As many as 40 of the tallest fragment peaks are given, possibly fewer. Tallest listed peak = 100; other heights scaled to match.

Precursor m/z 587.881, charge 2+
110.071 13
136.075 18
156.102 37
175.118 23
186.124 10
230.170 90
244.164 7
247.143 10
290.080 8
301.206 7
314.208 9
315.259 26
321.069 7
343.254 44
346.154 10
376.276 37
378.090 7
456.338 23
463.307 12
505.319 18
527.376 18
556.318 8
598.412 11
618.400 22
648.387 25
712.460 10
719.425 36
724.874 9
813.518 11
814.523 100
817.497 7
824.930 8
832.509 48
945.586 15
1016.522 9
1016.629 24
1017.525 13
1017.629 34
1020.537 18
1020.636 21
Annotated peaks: 230.170 (tag ion) | 315.259 (a1) | 343.254 (b1) | 376.276 (y1) | 456.338 (b2) | 463.307 (y2) | 527.376 (b3) | 598.412 (b4) | 648.387 (y4) | 712.460 (b5) | 719.425 (y5) | 832.509 (y6)
Match: [TMT6plex]-IIAANSK[TMT6plex]
Reliability: 99%
Other candidates: none found
Modified residues: a TMT 6/10/11-plex tag on the N-terminus and a TMT 6/10/11-plex tag on K7
Bond coverage: 6 of 6
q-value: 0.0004
From protein: Inositol-1-monophosphatase (IMPA1, A0ABI7W7E2)
Protein positions: 290-296

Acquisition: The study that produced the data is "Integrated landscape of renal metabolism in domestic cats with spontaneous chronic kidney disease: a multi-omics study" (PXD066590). Sample species: Felis catus. Sample conditions: material: kidney medulla. enzyme=trypsin. The instrument was Orbitrap Fusion Lumos.